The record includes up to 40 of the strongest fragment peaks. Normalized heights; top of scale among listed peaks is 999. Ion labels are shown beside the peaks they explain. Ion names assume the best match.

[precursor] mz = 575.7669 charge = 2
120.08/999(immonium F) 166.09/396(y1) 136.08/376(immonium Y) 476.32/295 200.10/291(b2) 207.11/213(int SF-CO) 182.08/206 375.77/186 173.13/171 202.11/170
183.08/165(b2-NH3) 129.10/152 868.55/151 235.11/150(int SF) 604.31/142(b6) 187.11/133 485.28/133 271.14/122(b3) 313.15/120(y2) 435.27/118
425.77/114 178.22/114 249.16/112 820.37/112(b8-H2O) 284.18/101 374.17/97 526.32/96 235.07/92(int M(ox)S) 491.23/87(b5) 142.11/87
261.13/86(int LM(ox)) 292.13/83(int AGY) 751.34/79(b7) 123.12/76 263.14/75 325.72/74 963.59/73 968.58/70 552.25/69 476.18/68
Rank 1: AQAGYLM(ox)SFF - 0.99
Calculated monoisotopic mass: 1149.5165 Da
Matched intensity: 54%
Bond coverage: 7 of 9
From protein: Solute carrier family 67 member A1 (SLC67A1, Q96BI1)
Position in protein: 274-283
Stretches of unproven order: A1-Q2, G4-Y5

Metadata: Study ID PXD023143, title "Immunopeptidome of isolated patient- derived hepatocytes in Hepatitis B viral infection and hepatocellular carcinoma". organism=Homo sapiens. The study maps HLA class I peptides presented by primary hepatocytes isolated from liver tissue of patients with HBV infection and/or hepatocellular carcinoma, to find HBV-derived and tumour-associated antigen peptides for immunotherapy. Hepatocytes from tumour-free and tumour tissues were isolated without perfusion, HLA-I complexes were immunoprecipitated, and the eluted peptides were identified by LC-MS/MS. Sample conditions: extract: HLA-I bound peptides (immunoprecipitation). The spectra come from peptides that were not subjected to protease digestion. Mass spectrometer Orbitrap Fusion Lumos, fragmentation HCD.